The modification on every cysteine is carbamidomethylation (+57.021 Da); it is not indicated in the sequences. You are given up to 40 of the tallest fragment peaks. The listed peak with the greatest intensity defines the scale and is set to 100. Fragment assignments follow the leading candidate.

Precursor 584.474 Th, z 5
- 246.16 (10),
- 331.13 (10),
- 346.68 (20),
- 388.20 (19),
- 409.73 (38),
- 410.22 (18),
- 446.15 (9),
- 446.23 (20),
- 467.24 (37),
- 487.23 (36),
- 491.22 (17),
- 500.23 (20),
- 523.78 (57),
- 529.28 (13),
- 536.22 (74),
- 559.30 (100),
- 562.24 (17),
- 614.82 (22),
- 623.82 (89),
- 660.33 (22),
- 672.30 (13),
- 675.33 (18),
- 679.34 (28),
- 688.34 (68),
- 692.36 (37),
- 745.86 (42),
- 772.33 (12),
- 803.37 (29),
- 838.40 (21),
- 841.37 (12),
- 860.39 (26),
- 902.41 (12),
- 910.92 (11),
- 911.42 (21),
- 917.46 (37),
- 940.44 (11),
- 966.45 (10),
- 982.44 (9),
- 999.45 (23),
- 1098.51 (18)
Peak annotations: y9++ 559.30, y10++ 623.82, y11++ 688.34, y8++ 523.78, y12++ 745.86, y6++ 409.73, y7++ 467.24, y13++ 803.37, y11-H2O++ 679.34, y14++ 860.39, b10 999.45, y10-H2O++ 614.82, y15++ iso1 911.42, b10++ 500.23, b11 1098.51, b10-H2O++ 491.22, b7 672.30, y15-NH3++ 902.41, b15++ 772.33, y15++ 910.92, b4 331.13, int TNDD 446.15
Sequence: ASN[Deamidated]GNARPETVTNDDEEALDEETKRR
Reliability: 90%
Competing matches: ASNGN[Deamidated]ARPETVTNDDEEALDEETKRR [5%]
Positional isomers that this scan does not fully resolve.
Modified residues: deamidation on N3
Molecular formula: C115H188N38O51
Matched intensity: 63%
Protein match: RNA-binding protein 25 (RBM25, P49756)
Organism: Homo sapiens
Measured neutral mass: 2917.334 Da

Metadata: The sample originates from Homo sapiens. Recorded for this sample: strain: LoVo. Protein cleavage by trypsin. Fragmentation technique: HCD.